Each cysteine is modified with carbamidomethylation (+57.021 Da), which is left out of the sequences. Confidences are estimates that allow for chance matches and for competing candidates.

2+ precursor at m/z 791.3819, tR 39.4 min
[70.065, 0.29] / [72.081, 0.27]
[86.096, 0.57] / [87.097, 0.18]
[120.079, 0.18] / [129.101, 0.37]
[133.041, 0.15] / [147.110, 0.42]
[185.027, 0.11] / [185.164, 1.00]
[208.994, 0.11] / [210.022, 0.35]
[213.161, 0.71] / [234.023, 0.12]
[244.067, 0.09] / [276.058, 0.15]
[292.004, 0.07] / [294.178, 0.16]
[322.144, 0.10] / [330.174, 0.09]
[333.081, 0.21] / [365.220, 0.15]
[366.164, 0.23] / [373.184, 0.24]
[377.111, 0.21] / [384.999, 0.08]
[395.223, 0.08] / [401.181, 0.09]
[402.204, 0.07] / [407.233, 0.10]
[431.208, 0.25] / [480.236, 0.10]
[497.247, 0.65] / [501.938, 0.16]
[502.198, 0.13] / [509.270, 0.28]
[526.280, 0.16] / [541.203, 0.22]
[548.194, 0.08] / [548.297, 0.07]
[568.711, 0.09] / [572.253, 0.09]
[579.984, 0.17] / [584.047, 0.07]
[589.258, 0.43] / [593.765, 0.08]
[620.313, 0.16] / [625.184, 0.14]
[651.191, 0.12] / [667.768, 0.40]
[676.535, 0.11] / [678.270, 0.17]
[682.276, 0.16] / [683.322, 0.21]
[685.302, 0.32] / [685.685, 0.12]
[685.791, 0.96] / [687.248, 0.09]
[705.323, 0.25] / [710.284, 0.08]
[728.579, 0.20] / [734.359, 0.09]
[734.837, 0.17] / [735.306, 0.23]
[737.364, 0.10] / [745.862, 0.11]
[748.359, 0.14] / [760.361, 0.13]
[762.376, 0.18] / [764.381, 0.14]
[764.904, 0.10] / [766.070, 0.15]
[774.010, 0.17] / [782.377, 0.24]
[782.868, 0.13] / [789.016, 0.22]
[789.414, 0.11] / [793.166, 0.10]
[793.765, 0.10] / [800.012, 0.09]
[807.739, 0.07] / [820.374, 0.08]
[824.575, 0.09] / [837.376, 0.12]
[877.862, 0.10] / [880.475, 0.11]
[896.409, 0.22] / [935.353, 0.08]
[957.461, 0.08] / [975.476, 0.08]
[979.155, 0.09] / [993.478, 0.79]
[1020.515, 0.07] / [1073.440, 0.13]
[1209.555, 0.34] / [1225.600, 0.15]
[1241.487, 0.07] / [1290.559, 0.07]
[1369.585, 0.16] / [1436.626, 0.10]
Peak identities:
  70.065 immonium P
  72.081 immonium V
  86.096 immonium L/I
  120.079 immonium F
  129.101 y1-H2O
  147.110 y1
  185.164 a2
  213.161 b2
  294.178 y2
  373.184 b3
  377.111 int(CTD)
  395.223 y3
  497.247 y8^2
  509.270 y4
  589.258 b5
  685.302 y11^2
  734.837 y12^2
  782.377 p-H2O^2
  782.868 p-NH3^2
  896.409 y7
  975.476 y8-H2O
  993.478 y8
  1209.555 y10
  1369.585 y11
ID: IVCTDPHSYNTFK - 0.90
Chemical formula: C70H104N18O22S
Calculated monoisotopic mass: 1580.7293 Da
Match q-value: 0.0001
Protein: 4Fe-4S dicluster domain-containing protein (hdrD, I3R150)
Observed mass: 1580.749 Da

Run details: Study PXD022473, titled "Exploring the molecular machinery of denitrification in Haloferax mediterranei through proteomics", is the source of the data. The specimen is from Haloferax mediterranei ATCC 33500. Experimental condition: strain: R-4 (ATCC 33500); material: membrane fraction (detergent micelles); genotype: wild type; treatment: anaerobic with 50 mM nitrate (denitrifying); time: 6 days anaerobic incubation; medium: 20% salt water with 0.5% yeast extract; extract: Triton X-100 solubilised membrane proteins; method: reversed-phase peptide LC, positive ESI QTOF, Auto MS/MS. Proteolysis was carried out with trypsin. Peptides were fragmented with CID.